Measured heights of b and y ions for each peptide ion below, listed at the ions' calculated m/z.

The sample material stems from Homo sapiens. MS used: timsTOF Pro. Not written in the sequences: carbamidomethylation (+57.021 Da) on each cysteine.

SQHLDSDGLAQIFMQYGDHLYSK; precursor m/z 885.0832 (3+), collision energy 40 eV
234.145 77 y2
324.179 87 y5^2+
353.157 60 b3
397.208 44 y3
466.241 46 b4
512.738 62 b10^2+
576.768 82 b11^2+
621.285 85 y10^2+
633.310 70 b12^2+
647.351 17 y5
668.300 32 b6
694.819 100 y11^2+
706.844 50 b13^2+
751.361 64 y12^2+
783.327 21 b7
819.400 87 y7
840.348 77 b8
953.432 40 b9
982.463 32 y8
993.475 57 y17^2+
1024.469 85 b10
1094.504 53 y19^2+
1110.521 49 y9
1129.021 63 b20^2+
1151.046 62 y20^2+
1152.528 29 b11
1219.576 59 y21^2+
1241.562 34 y10
1265.612 71 b12
1388.630 45 y11
1501.714 37 y12

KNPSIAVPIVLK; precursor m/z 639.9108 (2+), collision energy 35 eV
359.265 54 y3
472.349 47 y4
540.314 54 b5
569.402 100 y5
611.351 54 b6
668.471 35 y6
710.420 49 b7
739.508 73 y7
852.592 5 y8
920.556 23 b9
939.624 34 y9
1019.625 29 b10
1036.677 85 y10
1150.719 42 y11

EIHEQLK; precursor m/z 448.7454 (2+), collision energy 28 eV
260.197 51 y2
380.193 51 b3
388.255 20 y3
517.298 100 y4
637.294 17 b5
654.357 49 y5

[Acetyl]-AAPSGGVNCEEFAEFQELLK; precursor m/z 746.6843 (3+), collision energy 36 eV
630.382 83 y5
777.451 72 y6
906.493 58 y7
977.530 100 y8
1124.599 22 y9

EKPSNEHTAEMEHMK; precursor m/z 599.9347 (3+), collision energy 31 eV
278.153 100 y2
675.295 47 y5
678.787 40 y11^2+
722.303 79 y12^2+
770.830 76 y13^2+
804.338 89 y6
875.375 85 y7
1113.482 35 y9

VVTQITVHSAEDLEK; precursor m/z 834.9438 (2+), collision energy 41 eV
428.250 100 b4
541.334 50 b5
704.346 55 y6
741.451 50 b7
791.378 36 y7
878.509 54 b8
928.437 34 y8
965.541 43 b9
1027.505 28 y9
1036.579 35 b10
1128.553 66 y10

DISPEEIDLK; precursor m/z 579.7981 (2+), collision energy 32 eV
229.118 85 b2
260.197 85 y2
316.150 72 b3
375.224 55 y3
488.308 90 y4
617.350 50 y5
671.288 75 b6
746.393 67 y6
843.446 71 y7
930.478 76 y8
1012.483 100 b9

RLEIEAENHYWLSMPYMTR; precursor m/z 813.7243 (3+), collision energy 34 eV
546.775 51 b9^2+
628.307 62 b10^2+
667.323 55 y5
721.347 60 b11^2+
742.844 53 y11^2+
777.889 100 b12^2+
799.866 63 y12^2+
841.441 42 b7
885.396 25 y7
886.925 51 b14^2+
955.484 19 b8
964.427 54 y15^2+
998.480 27 y8
1016.983 11 b16^2+
1133.027 60 b18^2+
1184.559 76 y9
1347.622 47 y10

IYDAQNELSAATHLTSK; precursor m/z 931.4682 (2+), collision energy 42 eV
277.155 59 b2
335.193 33 y3
392.182 100 b3
585.336 56 y5
591.277 27 b5
686.383 57 y6
705.320 54 b6
757.420 32 y7
828.457 77 y8
834.363 29 b7
915.489 53 y9
947.447 33 b8
1028.573 27 y10
1157.616 11 y11
1271.659 32 y12
1399.718 51 y13
1628.792 17 b15